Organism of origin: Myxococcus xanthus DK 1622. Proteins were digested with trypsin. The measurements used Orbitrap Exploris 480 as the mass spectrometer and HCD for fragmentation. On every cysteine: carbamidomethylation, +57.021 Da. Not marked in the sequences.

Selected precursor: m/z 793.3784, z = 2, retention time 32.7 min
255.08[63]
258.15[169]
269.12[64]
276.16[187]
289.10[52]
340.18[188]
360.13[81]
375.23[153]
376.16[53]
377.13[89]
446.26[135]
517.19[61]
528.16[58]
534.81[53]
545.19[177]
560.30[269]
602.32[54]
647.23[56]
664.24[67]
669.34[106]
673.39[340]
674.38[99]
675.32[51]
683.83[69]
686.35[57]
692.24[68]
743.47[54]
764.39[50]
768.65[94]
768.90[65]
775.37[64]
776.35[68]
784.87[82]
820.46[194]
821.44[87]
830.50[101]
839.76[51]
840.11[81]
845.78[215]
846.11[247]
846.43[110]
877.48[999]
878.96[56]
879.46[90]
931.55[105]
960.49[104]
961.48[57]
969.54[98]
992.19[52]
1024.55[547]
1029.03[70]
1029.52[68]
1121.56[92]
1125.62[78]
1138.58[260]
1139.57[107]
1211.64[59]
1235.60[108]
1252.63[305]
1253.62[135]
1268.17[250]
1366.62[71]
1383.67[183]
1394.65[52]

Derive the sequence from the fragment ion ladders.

At charge 2+, a precursor m/z of 793.3784 gives a neutral mass of 1584.742 Da.

y ions read from the C-terminal end; the starting point is water plus a proton (19.018):
y2 276.16: +257.14 = a gap (could be E + K, or R + T, in either order)
y3 375.23: +99.07 = V
y4 446.26: +71.03 = A
y5 560.30: +114.04 = N
y6 673.39: +113.09 = L/I
y7 820.46: +147.07 = F
y8 877.48: +57.02 = G
y9 1024.55: +147.07 = F
y10 1138.58: +114.03 = N
y11 1252.63: +114.05 = N
y12 1383.67: +131.04 = M
Intact peptide (MH+) less the final y ion: 202.08 = a gap (could be A + M, or T + T, in either order)

Combined: [202.08 Da]MNNFGFLNAV[257.14 Da]. These steps give only the mass of each gap. Any L could be I.

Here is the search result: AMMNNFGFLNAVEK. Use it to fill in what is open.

AM weighs 202.078, for the gap of 202.08.
EK weighs 257.138, for the gap of 257.14.
Whole peptide: calculated 1584.743 Da, measured 1584.742.

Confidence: 0.99
Peak annotations:
258.15 y2-H2O
276.16 y2
360.13 MNN internal
375.23 y3
376.16 NNF internal
446.26 y4
545.19 b5-NH3
560.30 y5
673.39 y6
683.83 y12-NH3²⁺
784.87 p-NH3²⁺
820.46 y7
877.48 y8
1024.55 y9
1121.56 y10-NH3
1138.58 y10
1235.60 y11-NH3
1252.63 y11
1383.67 y12